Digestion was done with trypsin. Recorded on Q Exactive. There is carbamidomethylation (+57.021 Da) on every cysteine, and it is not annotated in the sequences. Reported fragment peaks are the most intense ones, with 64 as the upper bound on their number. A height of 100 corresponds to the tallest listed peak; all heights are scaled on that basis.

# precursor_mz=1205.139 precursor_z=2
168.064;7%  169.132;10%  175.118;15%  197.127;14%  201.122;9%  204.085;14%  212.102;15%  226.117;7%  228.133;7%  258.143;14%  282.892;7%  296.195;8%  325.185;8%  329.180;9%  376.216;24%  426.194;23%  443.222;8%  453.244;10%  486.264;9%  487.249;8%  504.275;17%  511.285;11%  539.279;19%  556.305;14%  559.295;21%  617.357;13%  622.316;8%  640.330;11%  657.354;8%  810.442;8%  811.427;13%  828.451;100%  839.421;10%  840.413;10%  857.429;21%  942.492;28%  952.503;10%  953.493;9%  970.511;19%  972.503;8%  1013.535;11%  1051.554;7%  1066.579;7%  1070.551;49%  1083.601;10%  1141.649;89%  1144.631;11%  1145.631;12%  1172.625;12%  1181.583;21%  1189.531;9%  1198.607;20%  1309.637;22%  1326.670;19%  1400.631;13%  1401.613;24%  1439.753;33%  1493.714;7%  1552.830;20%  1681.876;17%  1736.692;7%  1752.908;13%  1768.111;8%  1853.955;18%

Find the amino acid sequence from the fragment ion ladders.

For the precursor at m/z 1205.139 in charge state 2+, the neutral mass is 2408.263 Da.

y ions read from the C-terminal end; the starting point is water plus a proton (19.018):
y 376.216: +357.198 = unidentified residues
y 504.275: +128.059 = Q
y 617.357: +113.082 = L/I
y 828.451: +211.094 = possibly N + P (order not shown)
y 942.492: +114.041 = N
y 1013.535: +71.043 = A
y 1070.551: +57.016 = G
y 1198.607: +128.056 = Q
y 1326.670: +128.063 = Q
y 1439.753: +113.083 = L/I
y 1552.830: +113.077 = L/I
y 1681.876: +129.046 = E
y 1752.908: +71.032 = A
y 1853.955: +101.047 = T
From the last y ion to the whole peptide (MH+): 555.32 = unidentified residues

With a proton (1.007) as the starting point, the b ladder from the N-terminus reads:
b 258.143: +257.136 = possibly A + W, or E + K, or R + T (order not shown)
b 329.180: +71.037 = A
b 443.222: +114.042 = N
b 556.305: +113.083 = L/I
b 657.354: +101.049 = T
b 857.429: +200.075 = possibly A + E (order not shown)
b 970.511: +113.082 = L/I
b 1083.601: +113.090 = L/I

The steps fix <257.136>ANLTAELLQQGAN<211.094>LQ<357.198>, where a mass stands for residues that they leave open. Leu and Ile weigh the same, so both are written L.

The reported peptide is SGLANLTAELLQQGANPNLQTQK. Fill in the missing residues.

- SGL: calculated 257.138, observed 257.136
- PN: calculated 211.096, observed 211.094
- TQK: calculated 357.201, observed 357.198
Calculated mass 2408.266 Da; observed 2408.263 Da.

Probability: 99%
What each peak is: y7+ = 828.45, y10+ = 1070.55, y13+ = 1439.75, y8+ = 942.49, y3+ = 376.22, b5-NH3+ = 426.19, y12-NH3+ = 1309.64, y11-NH3+ = 1181.58, b9+ = 857.43, y11+ = 1198.61, y14+ = 1552.83, b6-NH3+ = 539.28, b10+ = 970.51, y12+ = 1326.67, y17+ = 1853.96, y4+ = 504.28, y15+ = 1681.88, internal NP = 212.10, b6+ = 556.31, b3+ = 258.14, y7-NH3+ = 811.43, y5+ = 617.36, y16+ = 1752.91, y9+ = 1013.54, b7-NH3+ = 640.33, internal PNLQ = 453.24, b11+ = 1083.60, b10-H2O+ = 952.50, b9-H2O+ = 839.42, b4+ = 329.18, y4-H2O+ = 486.26, b10-NH3+ = 953.49, y4-NH3+ = 487.25, b7+ = 657.35, internal PNL = 325.19, b5+ = 443.22, y7-H2O+ = 810.44, internal NL = 228.13, b11-NH3+ = 1066.58